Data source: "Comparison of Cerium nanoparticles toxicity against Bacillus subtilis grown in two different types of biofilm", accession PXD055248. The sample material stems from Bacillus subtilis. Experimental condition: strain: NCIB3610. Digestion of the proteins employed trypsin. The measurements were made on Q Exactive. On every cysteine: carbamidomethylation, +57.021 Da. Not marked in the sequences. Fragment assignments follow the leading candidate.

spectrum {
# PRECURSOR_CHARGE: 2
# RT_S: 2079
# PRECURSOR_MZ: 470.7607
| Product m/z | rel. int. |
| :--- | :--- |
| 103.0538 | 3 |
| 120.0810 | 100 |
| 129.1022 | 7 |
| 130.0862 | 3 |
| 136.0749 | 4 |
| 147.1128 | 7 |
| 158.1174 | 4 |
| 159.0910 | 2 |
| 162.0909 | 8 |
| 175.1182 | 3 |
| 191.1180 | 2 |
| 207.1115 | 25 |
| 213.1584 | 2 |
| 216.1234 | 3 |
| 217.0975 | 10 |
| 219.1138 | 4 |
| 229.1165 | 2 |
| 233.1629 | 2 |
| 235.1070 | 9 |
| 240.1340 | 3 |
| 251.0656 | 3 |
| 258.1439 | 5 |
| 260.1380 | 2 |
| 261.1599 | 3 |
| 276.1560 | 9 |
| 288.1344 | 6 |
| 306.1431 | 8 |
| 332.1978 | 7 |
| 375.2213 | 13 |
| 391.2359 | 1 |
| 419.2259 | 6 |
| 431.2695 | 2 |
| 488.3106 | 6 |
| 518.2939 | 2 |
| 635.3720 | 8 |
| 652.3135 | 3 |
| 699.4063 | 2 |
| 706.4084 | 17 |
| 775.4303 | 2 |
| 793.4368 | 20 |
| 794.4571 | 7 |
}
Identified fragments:
147.1128 → y1
276.1560 → y2
375.2213 → y3
488.3106 → y4
635.3720 → y5
706.4084 → y6
793.4368 → y7
235.1070 → b2
306.1431 → b3
129.1022 → y1-H2O
130.0862 → y1-NH3
258.1439 → y2-H2O
775.4303 → y7-H2O
217.0975 → b2-H2O
288.1344 → b3-H2O
207.1115 → a2
191.1180 → AF-CO internal
213.1584 → IV internal
219.1138 → AF internal
229.1165 → VE internal
233.1629 → FI-CO internal
261.1599 → FI internal
332.1978 → AFI internal
419.2259 → SAFI internal
120.0810 → imm F
Best hit: FSAFIVEK 0.99
Formula: C46H69N9O12
Precursor mass error: +0.3 ppm
Intensity explained: 85%
Bond coverage: 7 of 7
Measured neutral mass: 939.507 Da
Residues the ladder does not order: none